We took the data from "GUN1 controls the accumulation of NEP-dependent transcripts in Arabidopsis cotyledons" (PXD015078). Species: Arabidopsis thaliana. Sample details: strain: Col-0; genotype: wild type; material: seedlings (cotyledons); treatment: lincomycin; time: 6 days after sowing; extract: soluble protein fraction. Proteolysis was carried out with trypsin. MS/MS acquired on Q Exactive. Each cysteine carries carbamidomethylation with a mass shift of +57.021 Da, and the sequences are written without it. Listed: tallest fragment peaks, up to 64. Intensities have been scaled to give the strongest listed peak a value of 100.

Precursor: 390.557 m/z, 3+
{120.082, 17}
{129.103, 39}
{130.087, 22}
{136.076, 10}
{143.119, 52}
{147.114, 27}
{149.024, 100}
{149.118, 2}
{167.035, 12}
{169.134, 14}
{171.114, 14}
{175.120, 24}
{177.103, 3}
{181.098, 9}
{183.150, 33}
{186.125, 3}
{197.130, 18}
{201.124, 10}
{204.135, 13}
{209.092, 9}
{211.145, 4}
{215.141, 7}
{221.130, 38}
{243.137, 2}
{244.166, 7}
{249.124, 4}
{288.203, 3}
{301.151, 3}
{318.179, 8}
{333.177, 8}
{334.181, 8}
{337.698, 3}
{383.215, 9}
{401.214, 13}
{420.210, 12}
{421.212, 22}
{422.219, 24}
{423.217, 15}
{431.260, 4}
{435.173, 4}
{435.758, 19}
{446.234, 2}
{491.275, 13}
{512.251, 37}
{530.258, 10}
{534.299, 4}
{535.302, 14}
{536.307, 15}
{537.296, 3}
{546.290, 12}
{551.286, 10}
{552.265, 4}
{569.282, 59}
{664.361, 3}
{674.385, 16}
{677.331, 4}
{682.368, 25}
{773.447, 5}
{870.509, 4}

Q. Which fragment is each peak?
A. y(1) +K = 147.114, y(2) +G = 204.135, y(3) +N = 318.179, y(4) +I = 431.260, y(5) +D = 546.290, y(6) +K = 674.385, y(6)++ = 337.698, y(7) +V = 773.447, y(8) +P = 870.509, y(8)++ = 435.758, b(2) +AV = 171.114, y(1)-H2O = 129.103, y(1)-NH3 = 130.087, y(2)-H2O = 186.125, y(3)-NH3 = 301.151, y(9)-H2O++ = 491.275, a(2) = 143.119

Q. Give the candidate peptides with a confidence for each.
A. AVEPVKDINGK [very high, 99%]

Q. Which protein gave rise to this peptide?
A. Kunitz trypsin inhibitor 5 (KTI5, Q9LMU2), residues 25 to 35; the same sequence is also encoded elsewhere (other genes: 2).

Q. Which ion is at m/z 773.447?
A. The ion observed at m/z 773.447 is y(7). It represents the last 7 residues (VKDINGK), charge 1+.